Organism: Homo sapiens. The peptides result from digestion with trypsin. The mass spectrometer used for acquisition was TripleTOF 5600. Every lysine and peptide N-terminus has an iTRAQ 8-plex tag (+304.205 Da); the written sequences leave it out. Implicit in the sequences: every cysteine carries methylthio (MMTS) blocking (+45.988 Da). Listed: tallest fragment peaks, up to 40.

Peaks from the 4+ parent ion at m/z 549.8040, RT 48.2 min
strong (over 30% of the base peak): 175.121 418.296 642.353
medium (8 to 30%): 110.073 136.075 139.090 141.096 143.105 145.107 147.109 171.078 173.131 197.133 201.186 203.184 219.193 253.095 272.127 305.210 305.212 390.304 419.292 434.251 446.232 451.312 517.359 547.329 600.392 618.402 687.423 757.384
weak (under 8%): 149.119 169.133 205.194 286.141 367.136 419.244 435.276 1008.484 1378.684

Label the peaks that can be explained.
175.121 is y1 +R, 446.232 is y4 +VGD, 642.353 is y6 +PV, 757.384 is y7 +D, 1008.484 is y9 +NH, 1378.684 is y13, 418.296 is b1 +L, 517.359 is b2 +V, 618.402 is b3 +T, 600.392 is b3-H2O, 687.423 is b4-H2O, 390.304 is a1, 253.095 is HD internal, 286.141 is IGD internal, 367.136 is NHD internal, 110.073 is immonium H, 305.212 is cleaved tag

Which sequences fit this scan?
LVTSIGDVVNHDPVVGDR [99%]

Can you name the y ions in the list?
y1, y4, y6, y7, y9 and y13.

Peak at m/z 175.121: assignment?
m/z 175.121 is y1: the last residue (R), charge 1+.